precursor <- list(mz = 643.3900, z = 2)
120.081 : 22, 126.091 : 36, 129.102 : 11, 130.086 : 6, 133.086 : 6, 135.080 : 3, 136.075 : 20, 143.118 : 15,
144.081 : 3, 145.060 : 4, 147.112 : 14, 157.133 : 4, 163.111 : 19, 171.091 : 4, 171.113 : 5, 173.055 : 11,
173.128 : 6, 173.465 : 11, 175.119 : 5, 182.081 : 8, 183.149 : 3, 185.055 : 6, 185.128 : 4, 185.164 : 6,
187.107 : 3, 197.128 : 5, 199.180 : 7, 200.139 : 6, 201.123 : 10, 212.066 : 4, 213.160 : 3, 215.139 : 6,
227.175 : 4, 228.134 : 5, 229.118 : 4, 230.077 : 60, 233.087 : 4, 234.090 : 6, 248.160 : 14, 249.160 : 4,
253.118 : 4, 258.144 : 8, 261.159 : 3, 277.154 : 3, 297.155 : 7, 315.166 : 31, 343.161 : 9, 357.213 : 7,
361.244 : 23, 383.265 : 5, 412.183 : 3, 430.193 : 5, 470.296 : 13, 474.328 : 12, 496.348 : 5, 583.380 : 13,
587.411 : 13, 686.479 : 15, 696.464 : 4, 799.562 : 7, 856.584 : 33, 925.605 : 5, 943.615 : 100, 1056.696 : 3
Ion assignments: y1 (147.11), y2 (248.16), y3 (361.24), y4 (474.33), y5 (587.41), y6 (686.48), y7 (799.56), y8 (856.58), y9 (943.62), y10 (1056.70), b2 (173.06), b3 (230.08), b4 (343.16), b5 (430.19), y1-H2O (129.10), y1-NH3 (130.09), y9-H2O (925.61), b3-H2O (212.07), b5-H2O (412.18), a2 (145.06), a4 (315.17), int GI-CO (143.12), int GI (171.11), int IS-CO (173.13), int LV-CO (185.16), int LT-H2O (197.13), int LI-CO (199.18), int IS (201.12), int LV (213.16), int LT (215.14), int LI (227.18), int GGI (228.13), int GIS (258.14), int SGLV (357.21), int GLVL (383.27)
Likeliest peptide: DGGISGLVLILTK, 99%
Modified residues: none | Elemental formula: C58H104N14O18 | Share of listed intensity explained: 67% | Cleavages seen: 11 of 12 | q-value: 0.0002 | Observed mass: 1284.765 Da | Order not shown by the fragments: D1-G2

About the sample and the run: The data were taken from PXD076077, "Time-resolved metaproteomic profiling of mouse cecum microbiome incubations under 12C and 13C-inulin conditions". Proteins were digested with trypsin. Instrument: Orbitrap Fusion, HCD.